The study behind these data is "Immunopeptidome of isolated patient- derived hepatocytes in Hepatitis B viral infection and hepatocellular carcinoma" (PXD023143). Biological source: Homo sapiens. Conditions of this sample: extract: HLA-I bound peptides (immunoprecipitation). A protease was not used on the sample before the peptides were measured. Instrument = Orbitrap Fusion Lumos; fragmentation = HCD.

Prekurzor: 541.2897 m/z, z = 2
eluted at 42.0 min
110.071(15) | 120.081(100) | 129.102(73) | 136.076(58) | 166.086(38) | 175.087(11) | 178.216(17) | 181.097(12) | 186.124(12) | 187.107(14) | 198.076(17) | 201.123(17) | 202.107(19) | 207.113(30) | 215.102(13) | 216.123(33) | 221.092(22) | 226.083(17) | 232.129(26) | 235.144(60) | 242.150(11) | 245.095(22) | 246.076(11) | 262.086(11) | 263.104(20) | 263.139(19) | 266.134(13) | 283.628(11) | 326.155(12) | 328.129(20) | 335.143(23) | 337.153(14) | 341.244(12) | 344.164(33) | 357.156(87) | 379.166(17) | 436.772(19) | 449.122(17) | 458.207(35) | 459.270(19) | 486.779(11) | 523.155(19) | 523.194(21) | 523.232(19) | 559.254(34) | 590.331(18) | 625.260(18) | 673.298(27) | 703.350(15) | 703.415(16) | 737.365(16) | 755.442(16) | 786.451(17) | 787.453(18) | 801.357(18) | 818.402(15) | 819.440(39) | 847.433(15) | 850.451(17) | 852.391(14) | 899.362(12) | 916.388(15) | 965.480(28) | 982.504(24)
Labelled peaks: 232.129 is y2 +NV; 379.166 is y3 +M[Oxidation]; 819.440 is y7; 982.504 is y8 +Y; 263.139 is b2 +VY; 590.331 is b5 +KAQ; 703.415 is b6 +I; 850.451 is b7 +M[Oxidation]; 215.102 is y2-NH3; 755.442 is y7-CH4SO; 965.480 is y8-NH3; 786.451 is b7-CH4SO; 235.144 is a2; 136.076 is immonium Y
Putative peptide: VYKAQIM[Oxidation]NV
Confidence: very high
Modified residues: oxidation on M7
Formula: C48H80N12O14S
Intensity explained: 25%
Taxon: Homo sapiens
Measured neutral mass: 1080.565 Da
Order taken from the database: K3-Q5, N8-V9